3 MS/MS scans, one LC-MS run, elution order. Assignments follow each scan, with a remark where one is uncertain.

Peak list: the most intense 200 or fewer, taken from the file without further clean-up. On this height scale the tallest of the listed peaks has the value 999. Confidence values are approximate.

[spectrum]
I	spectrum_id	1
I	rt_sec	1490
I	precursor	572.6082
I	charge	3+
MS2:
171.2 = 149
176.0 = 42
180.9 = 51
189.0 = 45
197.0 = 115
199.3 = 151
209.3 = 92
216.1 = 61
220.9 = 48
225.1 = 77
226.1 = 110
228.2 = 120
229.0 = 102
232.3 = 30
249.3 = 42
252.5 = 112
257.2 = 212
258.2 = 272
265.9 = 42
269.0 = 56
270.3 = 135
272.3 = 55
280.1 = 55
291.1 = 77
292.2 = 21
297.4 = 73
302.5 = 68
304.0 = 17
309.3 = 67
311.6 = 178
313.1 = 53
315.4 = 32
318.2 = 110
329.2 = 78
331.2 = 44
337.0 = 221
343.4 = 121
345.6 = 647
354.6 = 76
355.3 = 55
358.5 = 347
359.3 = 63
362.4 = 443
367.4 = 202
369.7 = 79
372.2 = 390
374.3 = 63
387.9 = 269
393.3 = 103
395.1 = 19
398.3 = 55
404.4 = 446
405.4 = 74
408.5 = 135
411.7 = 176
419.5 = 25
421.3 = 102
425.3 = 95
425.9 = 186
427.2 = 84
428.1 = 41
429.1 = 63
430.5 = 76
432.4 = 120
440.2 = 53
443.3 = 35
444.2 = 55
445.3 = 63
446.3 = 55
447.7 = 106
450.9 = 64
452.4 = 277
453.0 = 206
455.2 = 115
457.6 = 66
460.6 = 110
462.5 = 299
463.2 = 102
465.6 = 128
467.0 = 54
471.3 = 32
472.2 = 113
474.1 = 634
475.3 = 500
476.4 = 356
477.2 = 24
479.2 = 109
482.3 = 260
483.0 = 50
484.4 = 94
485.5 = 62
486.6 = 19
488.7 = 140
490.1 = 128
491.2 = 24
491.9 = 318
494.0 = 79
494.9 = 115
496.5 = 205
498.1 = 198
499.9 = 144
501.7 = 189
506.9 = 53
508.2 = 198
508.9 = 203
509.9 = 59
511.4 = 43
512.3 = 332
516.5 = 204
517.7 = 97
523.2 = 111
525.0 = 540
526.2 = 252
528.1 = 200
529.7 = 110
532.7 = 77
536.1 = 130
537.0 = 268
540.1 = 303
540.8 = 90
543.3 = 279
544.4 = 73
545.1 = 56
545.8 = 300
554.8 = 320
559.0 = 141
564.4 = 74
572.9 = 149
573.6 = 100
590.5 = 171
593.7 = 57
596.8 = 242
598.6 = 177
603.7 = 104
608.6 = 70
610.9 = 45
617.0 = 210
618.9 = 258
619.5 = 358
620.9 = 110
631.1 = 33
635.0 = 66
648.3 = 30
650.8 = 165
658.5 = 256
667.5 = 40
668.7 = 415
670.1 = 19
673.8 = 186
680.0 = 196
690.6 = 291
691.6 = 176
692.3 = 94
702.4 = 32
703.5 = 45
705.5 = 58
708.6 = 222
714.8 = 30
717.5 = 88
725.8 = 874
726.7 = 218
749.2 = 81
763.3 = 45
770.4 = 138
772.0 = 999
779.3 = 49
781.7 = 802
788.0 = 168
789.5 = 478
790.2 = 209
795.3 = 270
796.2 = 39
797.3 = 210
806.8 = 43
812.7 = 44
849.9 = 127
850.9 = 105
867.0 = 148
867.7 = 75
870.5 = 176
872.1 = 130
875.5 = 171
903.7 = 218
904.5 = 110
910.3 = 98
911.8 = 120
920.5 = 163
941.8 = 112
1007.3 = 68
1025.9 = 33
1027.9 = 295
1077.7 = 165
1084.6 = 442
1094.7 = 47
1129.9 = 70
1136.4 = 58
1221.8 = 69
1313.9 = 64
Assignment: HQNVTSQDDSKATQR via the M+1 peak [98%]
Mods: none | Bonds covered: 9 of 14 | Source protein: L-aminoadipate-semialdehyde dehydrogenase-phosphopantetheinyl transferase (AASDHPPT, F1MS62) | Observed mass: 1714.803 Da (M+1 peak)
Peaks accounted for: 362.4 -> b3-H2O; 398.3 -> b7 2+; 404.4 -> y3; 405.4 -> y3 isotope; 479.2 -> b4; 525.0 -> y9 2+; 618.9 -> y11 2+; 620.9 -> b11 2+; 667.5 -> b6; 668.7 -> y12 2+; 690.6 -> y6; 725.8 -> y13 2+; 789.5 -> y14 2+; 920.5 -> y8

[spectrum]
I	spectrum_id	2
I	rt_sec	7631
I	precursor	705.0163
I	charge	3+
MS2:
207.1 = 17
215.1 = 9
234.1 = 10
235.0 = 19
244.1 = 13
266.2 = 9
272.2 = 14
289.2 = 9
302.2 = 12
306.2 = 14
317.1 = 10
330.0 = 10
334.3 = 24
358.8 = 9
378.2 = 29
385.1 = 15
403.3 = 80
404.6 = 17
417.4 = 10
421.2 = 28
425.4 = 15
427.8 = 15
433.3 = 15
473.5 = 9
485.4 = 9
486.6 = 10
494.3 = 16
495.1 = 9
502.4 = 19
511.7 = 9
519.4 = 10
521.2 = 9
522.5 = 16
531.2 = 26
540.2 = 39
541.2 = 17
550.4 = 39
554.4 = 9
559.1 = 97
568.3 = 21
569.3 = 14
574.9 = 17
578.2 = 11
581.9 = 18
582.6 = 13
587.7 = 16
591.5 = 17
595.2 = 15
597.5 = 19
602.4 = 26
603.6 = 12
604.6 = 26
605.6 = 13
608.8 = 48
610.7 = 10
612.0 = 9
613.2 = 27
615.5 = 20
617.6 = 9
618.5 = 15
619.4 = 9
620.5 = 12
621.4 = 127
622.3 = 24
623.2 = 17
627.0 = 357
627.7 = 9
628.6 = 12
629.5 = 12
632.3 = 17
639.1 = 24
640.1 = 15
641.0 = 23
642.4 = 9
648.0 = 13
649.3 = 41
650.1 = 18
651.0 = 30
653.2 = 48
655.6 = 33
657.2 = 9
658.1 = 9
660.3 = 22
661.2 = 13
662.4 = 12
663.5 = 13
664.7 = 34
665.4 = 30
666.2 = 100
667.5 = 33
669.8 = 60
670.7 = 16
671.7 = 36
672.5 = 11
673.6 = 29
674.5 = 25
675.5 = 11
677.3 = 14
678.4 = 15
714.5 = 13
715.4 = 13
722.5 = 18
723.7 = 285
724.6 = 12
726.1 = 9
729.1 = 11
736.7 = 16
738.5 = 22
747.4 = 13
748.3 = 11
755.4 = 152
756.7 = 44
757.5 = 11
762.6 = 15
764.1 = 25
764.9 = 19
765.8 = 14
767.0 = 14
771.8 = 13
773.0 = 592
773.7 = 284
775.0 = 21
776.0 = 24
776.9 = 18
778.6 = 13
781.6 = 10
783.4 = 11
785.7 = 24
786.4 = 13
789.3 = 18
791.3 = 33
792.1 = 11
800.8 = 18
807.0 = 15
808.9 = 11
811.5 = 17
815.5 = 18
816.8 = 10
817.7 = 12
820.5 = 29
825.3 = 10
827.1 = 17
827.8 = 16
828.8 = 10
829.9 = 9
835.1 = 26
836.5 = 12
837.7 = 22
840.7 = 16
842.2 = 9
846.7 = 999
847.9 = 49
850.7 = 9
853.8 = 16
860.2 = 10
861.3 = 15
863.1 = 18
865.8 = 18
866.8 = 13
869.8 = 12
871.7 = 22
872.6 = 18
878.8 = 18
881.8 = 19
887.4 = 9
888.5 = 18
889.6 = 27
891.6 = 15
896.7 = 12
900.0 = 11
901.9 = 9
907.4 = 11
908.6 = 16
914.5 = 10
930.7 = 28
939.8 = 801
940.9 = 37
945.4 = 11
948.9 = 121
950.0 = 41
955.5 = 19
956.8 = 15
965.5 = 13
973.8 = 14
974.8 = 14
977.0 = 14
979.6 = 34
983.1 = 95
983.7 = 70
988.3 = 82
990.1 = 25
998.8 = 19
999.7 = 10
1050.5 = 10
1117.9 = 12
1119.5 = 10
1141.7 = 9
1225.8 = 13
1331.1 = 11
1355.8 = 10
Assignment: FSWFVDDVEVN[Deamidated]TATTKPR [85%]; other [15%]
Mods: deamidation on N11 | Bonds covered: 10 of 17 | Source protein: Ig-like domain-containing protein (A0A3Q1M3L6) | Observed mass: 2112.027 Da
Peaks accounted for: 403.3 -> b3-H2O; 421.2 -> b3; 559.1 -> y10 2+ or y15-H2O 3+; 568.3 -> b4; 602.4 -> y5; 608.8 -> y11 2+; 621.4 -> y16-H2O 3+ or y16-NH3 3+; 627.0 -> y16 3+; 649.3 -> b5-H2O; 650.1 -> b5-H2O isotope; 666.2 -> y12 2+; 667.5 -> b5; 723.7 -> y13 2+; 773.0 -> y14 2+; 846.7 -> y15 2+; 889.6 -> y8; 939.8 -> y16 2+; 983.7 -> y17 2+; 988.3 -> y9

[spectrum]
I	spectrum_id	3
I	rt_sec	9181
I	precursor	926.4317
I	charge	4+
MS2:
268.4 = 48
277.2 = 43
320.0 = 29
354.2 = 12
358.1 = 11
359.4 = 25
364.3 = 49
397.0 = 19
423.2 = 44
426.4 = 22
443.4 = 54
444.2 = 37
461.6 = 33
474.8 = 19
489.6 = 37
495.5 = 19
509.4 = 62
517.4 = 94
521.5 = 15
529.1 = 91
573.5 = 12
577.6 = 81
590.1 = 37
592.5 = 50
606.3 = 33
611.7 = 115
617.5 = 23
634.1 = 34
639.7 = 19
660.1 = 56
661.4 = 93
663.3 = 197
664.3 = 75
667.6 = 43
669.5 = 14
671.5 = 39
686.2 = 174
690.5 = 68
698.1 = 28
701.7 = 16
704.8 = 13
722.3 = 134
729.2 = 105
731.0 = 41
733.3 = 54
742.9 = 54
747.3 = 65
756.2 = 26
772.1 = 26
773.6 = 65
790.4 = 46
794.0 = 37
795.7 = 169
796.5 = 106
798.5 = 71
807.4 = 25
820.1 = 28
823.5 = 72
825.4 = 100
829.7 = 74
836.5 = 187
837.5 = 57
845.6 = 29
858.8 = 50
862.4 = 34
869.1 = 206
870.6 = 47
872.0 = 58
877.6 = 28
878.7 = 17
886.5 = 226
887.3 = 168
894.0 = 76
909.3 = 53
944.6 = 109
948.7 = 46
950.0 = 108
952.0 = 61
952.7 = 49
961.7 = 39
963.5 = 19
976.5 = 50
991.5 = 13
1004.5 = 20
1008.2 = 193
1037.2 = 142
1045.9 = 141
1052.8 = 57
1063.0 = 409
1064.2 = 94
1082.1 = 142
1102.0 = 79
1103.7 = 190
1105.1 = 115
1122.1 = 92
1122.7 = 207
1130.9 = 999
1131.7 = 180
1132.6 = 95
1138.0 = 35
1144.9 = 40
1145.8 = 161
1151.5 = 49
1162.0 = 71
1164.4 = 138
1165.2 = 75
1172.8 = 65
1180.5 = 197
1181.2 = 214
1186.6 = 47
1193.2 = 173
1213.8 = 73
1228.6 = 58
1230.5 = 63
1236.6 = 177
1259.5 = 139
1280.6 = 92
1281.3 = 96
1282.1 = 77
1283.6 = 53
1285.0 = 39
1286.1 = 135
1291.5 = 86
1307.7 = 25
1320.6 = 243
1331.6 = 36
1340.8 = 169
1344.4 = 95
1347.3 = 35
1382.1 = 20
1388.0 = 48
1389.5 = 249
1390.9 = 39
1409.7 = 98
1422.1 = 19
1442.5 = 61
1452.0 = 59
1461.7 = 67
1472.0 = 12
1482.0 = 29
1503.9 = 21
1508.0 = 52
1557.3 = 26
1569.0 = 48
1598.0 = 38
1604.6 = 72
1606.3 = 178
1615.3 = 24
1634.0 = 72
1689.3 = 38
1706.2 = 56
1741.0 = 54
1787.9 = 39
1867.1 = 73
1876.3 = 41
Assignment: LHLDEDYPC[Carbamidomethyl]SLVGNWNTWYGEQDQAVHLWR via the M+1 peak [65%]; LHLDEDYPC[Carbamidomethyl]SLVGN[Deamidated]WNTWYGEQDQAVHLWR [10%]; LHLDEDYPC[Carbamidomethyl]SLVGNWN[Deamidated]TWYGEQDQAVHLWR [10%]; other [15%]
Source protein: Nipsnap homolog 1 (NIPSNAP1, A0A3Q1N363) | Observed mass: 3701.698 Da (M+1 peak)
Peaks accounted for (first sequence): 364.3 -> b3; 722.3 -> b12 2+; 886.5 -> b7; 952.0 -> y15 2+; 1008.2 -> b17 2+; 1102.0 -> y17 2+; 1130.9 -> y18 2+; 1180.5 -> y19 2+; 1230.5 -> b10; 1236.6 -> y20 2+; 1280.6 -> y21 2+; 1320.6 -> y11-H2O; 1442.5 -> b12

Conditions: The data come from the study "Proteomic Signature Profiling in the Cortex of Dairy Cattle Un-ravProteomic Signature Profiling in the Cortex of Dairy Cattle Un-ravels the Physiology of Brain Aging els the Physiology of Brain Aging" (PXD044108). Taxon: Bos taurus. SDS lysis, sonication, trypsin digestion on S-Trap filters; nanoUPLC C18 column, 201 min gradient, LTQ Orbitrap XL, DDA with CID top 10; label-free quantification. Conditions of this sample: material: brain cortex; health: healthy; treatment: adult (7-12 years). The peptides result from digestion with trypsin. For these spectra the fragmentation method was CID. Expect fragment mass errors of up to 0.5 m/z.